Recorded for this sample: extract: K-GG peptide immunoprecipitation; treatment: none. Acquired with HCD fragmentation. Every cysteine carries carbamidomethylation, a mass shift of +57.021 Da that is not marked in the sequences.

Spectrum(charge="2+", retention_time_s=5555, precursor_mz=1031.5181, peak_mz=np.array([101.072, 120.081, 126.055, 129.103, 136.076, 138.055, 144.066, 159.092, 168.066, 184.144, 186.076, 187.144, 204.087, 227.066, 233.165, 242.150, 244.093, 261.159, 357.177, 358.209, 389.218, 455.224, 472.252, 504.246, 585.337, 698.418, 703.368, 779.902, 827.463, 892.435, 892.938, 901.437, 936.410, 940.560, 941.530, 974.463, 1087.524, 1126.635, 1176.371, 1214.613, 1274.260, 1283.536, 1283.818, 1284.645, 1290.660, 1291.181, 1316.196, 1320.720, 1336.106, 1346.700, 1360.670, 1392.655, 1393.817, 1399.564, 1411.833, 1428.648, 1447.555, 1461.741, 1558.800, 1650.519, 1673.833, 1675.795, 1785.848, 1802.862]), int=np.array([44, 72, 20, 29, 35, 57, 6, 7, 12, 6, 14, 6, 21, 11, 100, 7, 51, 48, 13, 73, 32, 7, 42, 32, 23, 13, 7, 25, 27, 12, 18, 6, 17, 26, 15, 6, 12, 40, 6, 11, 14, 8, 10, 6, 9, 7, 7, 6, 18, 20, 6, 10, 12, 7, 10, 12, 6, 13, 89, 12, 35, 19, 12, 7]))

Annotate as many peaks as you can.
mz,ion
358.21,y3
472.25,y4
585.34,y5
698.42,y6
827.46,y7
940.56,y8
1126.64,y9
1346.70,y11
1461.74,y12
1558.80,y13
779.90,y13 2+
1673.83,y14
901.44,y15 2+
261.16,b2
389.22,b3
504.25,b4
936.41,b8
129.10,y1-H2O
455.22,y4-NH3
892.44,y15-H2O 2+
892.94,y15-NH3 2+
233.17,a2
242.15,internal IQ
244.09,internal QD
357.18,internal IQD
101.07,imm Q
120.08,imm F
136.08,imm Y
159.09,imm W

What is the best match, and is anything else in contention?
FIQDPDGYWIEILNPNK [99%]

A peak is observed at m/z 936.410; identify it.
The peak at m/z 936.410 is the ion b8, which here means the first 8 residues (FIQDPDGY), charge 1+.